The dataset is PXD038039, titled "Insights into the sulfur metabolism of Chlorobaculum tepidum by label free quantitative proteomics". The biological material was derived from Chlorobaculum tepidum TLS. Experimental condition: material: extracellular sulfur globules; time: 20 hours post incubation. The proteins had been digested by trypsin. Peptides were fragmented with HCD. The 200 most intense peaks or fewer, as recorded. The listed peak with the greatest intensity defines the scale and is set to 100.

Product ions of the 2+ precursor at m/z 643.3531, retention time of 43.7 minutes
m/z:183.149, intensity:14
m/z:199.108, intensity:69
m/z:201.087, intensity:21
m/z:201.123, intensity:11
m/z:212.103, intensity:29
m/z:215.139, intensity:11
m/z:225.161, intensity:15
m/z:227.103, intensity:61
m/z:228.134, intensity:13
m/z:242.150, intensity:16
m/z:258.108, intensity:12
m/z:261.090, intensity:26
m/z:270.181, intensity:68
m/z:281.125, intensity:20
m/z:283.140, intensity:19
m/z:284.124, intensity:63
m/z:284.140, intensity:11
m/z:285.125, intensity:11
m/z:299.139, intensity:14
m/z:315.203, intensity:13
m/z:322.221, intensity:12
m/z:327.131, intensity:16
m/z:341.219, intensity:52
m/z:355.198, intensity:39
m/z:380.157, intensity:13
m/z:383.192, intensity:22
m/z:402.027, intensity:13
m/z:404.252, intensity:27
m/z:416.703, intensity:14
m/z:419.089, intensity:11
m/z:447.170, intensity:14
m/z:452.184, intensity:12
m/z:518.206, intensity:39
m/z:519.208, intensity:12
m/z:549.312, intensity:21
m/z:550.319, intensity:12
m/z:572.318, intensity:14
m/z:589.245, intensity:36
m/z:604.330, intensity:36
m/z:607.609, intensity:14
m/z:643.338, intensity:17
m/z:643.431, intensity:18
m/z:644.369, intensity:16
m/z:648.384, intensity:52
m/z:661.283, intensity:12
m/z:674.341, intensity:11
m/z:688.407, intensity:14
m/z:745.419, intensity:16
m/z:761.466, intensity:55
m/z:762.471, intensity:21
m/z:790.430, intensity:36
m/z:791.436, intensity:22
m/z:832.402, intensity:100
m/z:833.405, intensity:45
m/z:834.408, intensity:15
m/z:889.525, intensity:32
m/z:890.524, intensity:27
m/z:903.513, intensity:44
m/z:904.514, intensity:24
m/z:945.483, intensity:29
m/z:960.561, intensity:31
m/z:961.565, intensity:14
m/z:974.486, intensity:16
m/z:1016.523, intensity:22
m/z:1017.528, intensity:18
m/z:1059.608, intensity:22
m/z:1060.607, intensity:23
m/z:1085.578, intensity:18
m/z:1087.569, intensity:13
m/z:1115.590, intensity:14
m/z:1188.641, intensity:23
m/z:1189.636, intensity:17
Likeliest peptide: PEGVLSVAESGLK (99%)
Theoretical neutral mass: 1284.6925 Da | Error: -0.7 ppm | Share of listed intensity explained: 34% | Taxon: Chlorobaculum tepidum | Precursor neutral mass: 1284.692 Da | Cleavage: one end was not made by the enzyme
Fragment assignments: 199.108 = a2, 270.181 = int GVL, 284.124 = b3, 227.103 = b2, 903.513 = y9, 355.198 = a4, 790.430 = y8, 604.330 = y6, 404.252 = y4, 904.514 = y9 13C, 1060.607 = y11 13C, 1188.641 = y12, 791.436 = y8 13C, 383.192 = b4, 1059.608 = y11, 1189.636 = y12 13C, 285.125 = b3 13C